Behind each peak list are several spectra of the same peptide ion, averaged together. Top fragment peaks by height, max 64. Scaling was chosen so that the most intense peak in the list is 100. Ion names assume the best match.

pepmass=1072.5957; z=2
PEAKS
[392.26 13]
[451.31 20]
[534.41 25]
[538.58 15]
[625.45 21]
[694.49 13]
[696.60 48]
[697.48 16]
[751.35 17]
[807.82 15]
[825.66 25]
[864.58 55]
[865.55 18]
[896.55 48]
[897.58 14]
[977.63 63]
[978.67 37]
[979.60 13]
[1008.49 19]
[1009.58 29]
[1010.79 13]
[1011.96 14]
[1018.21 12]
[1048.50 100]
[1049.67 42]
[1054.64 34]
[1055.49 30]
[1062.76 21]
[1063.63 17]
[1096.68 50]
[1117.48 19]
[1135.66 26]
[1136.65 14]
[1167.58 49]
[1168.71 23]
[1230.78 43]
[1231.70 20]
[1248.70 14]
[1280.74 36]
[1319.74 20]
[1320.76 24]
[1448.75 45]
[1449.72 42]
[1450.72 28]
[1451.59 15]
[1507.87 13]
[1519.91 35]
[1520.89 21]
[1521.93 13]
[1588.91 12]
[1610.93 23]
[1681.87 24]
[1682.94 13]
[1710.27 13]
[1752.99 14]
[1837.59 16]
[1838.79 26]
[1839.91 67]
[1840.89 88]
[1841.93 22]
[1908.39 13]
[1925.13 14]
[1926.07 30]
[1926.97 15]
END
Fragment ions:
m/z 392.26: b1
m/z 451.31: y1
m/z 534.41: b3
m/z 538.58: y2
m/z 625.45: y3
m/z 694.49: b4
m/z 696.60: y4
m/z 697.48: y4 isotope
m/z 751.35: b5
m/z 825.66: y5
m/z 864.58: b6
m/z 865.55: b6 isotope
m/z 896.55: y6
m/z 897.58: y6 isotope
m/z 977.63: b7
m/z 978.67: b7 isotope
m/z 1009.58: y7
m/z 1048.50: b8
m/z 1049.67: b8 isotope
m/z 1096.68: y8
m/z 1135.66: b9
m/z 1136.65: b9 isotope
m/z 1167.58: y9
m/z 1168.71: y9 isotope
m/z 1230.78: b10-H2O
m/z 1231.70: b10-H2O isotope
m/z 1248.70: b10
m/z 1280.74: y10
m/z 1319.74: b11
m/z 1448.75: b12
m/z 1449.72: b12 isotope
m/z 1519.91: b13
m/z 1520.89: b13 isotope
m/z 1588.91: b14-H2O
m/z 1610.93: y13
m/z 1681.87: y14
m/z 1682.94: y14 isotope
m/z 1752.99: y15
Match: (itraq8)-SAAC(cam)GLLASLAEASSK(itraq8) (99%)
Formula: C77[13C]14H158N24[15N]2O30S | Intensity explained: 65% | Protein: Phosphoglucan, water dikinase, chloroplastic (GWD3, Q6ZY51) | Position in protein: 880-895 | Taxon: Arabidopsis thaliana | Residues the ladder does not order: none

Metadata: The analysed material came from Arabidopsis thaliana. Ion dissociation was performed by CID. Low-resolution MS/MS; allow 0.5 m/z on fragment masses.